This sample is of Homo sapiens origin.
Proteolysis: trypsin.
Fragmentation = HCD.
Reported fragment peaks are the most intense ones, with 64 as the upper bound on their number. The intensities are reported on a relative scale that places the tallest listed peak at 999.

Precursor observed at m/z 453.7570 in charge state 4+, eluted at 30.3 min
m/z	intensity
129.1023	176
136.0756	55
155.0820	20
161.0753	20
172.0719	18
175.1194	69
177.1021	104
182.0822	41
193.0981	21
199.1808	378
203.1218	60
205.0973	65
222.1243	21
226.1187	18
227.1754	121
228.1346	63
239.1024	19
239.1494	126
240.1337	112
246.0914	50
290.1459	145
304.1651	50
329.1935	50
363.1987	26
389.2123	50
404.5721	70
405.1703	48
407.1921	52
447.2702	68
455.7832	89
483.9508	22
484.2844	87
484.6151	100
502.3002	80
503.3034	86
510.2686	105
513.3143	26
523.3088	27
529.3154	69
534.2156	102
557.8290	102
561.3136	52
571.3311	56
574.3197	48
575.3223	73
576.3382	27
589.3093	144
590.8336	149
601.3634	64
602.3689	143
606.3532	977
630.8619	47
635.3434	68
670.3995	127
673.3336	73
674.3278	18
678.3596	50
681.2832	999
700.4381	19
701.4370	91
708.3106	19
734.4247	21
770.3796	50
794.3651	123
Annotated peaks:
m/z 606.3532: y_12 2+
m/z 670.3995: y_13 2+
m/z 557.8290: y_11 2+
m/z 455.7832: y_9 2+
m/z 404.5721: y_12 3+
m/z 529.3154: y_10 2+
m/z 175.1194: y_1
m/z 447.2702: y_13 3+
m/z 246.0914: b_3
m/z 304.1651: FGV internal
m/z 513.3143: y_5
m/z 734.4247: y_14 2+
Hits:
1. GGMVQKPGFGVGR(me2)GLAPR (0.85)
PTMs: dimethylation on R13
Chemical formula: C80H134N26O20S
Theoretical neutral mass: 1810.9988 Da
Share of listed intensity explained: 27%
Cleavages seen: 9 of 17
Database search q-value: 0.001
From protein: Ras GTPase-activating protein-binding protein 1 (G3BP1, Q13283)
Residues: 448-465
Organism: Homo sapiens
Observed mass: 1810.999 Da